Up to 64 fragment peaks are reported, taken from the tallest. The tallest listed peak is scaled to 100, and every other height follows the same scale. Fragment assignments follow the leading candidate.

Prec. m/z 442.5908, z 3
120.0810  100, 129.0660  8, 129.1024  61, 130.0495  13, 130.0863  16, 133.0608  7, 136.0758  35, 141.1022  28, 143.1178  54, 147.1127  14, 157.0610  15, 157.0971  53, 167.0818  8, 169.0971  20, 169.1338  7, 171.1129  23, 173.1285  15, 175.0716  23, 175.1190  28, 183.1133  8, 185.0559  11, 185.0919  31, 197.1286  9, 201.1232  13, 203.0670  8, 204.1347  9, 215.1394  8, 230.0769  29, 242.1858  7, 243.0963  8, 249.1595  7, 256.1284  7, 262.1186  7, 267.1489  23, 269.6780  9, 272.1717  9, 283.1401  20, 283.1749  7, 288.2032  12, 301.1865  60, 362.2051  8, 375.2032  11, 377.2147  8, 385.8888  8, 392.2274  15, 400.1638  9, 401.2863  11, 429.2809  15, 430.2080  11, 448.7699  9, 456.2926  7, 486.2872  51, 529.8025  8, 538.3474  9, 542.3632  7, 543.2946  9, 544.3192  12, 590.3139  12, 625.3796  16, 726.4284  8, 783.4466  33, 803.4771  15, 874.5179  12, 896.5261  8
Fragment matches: 147.1127 is y1, 204.1347 is y2, 301.1865 is y3, 429.2809 is y4, 542.3632 is y5, 803.4771 is y7, 874.5179 is y8, 486.2872 is y9++, 529.8025 is y10++, 385.8888 is y11+++, 171.1129 is b2, 129.1024 is y1-H2O, 130.0863 is y1-NH3, 283.1749 is y3-H2O, 143.1178 is a2, 256.1284 is int. APS, 283.1401 is int. PAN, 375.2032 is int. NFI, 430.2080 is int. PANF, 543.2946 is int. PANFI, 120.0810 is immonium F
Rank 1: VAPSPANFIKPGK
Posterior probability: 0.99
Precursor error: +0.2 ppm
Backbone bonds with an ion: 10 of 12
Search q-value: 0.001
Measured neutral mass: 1324.751 Da

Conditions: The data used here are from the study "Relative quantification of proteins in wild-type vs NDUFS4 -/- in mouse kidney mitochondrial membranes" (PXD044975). organism=Mus musculus. Experimental condition: material: kidney mitochondrial membranes; genotype: wild type; health: healthy; time: age 4-5 weeks. Enzyme: trypsin. Instrument = Q Exactive HF; fragmentation = HCD.